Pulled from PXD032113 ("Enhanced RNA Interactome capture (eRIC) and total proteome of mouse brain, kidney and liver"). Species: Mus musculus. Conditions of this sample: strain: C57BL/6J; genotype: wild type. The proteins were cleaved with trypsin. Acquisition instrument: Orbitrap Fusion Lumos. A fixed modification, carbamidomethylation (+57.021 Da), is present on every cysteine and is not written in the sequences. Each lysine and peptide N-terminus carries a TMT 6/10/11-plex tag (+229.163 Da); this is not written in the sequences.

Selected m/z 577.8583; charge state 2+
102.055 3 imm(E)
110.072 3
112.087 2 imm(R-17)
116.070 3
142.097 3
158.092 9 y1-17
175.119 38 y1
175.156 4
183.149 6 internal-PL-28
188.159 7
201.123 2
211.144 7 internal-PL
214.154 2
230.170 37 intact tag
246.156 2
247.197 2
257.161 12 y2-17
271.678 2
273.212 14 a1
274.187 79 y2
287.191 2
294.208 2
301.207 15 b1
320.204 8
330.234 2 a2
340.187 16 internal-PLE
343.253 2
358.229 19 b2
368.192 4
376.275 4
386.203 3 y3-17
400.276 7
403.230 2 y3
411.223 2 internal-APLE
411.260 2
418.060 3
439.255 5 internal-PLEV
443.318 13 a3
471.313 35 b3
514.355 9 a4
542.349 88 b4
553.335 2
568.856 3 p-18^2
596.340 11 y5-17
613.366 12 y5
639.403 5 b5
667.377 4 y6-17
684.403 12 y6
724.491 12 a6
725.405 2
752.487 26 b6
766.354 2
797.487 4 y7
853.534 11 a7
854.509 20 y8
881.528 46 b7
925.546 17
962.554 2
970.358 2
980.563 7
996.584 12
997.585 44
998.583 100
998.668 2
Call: AGLAPLEVR
Match confidence: 99%
Mods: only the fixed ones; Molecular formula: C49[13C]4H92N13[15N]O14; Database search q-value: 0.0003; Protein match: Filamin-B (Flnb, Q80X90); Neutral mass: 1153.702 Da; Stretches of unproven order: none